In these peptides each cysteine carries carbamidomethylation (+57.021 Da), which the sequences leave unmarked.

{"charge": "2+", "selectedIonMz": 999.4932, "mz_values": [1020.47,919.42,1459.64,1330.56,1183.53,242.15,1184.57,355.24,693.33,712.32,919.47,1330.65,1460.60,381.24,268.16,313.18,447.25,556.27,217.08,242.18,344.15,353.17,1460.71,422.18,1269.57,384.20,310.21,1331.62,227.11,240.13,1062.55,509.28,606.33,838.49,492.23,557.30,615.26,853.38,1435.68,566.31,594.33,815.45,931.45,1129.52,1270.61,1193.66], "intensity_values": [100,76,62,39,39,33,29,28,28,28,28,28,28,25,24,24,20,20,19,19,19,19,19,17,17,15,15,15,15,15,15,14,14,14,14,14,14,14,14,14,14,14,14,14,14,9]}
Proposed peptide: AGLLALEFYTPEAFNWR
Match probability: 0.90
PTMs: none
Theoretical neutral mass: 1997.0047 Da
Precursor error: -16.4 ppm
Backbone bonds with an ion: 6 of 16
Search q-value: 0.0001
From protein: Dipeptidyl peptidase 3 (DPP3, Q9NY33)
Position in protein: 549-565
Residues whose order the peaks leave open: A1-L3, L4-L6, E7-F8, P11-E12, A13-R17
Peaks accounted for: 693.33 -> y(5), 919.42 -> y(7) +PE, 1020.47 -> y(8) +T, 1183.53 -> y(9) +Y, 1459.64 -> y(11) +EF, 242.15 -> b(3) +AGL, 815.45 -> b(8)

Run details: Organism: Homo sapiens. Recorded for this sample: strain: 201B7 induced pluripotent stem cell line (passage 32); material: cell lysate tryptic digest. Protein digestion was performed with trypsin. Note that the instrument was TripleTOF 5600.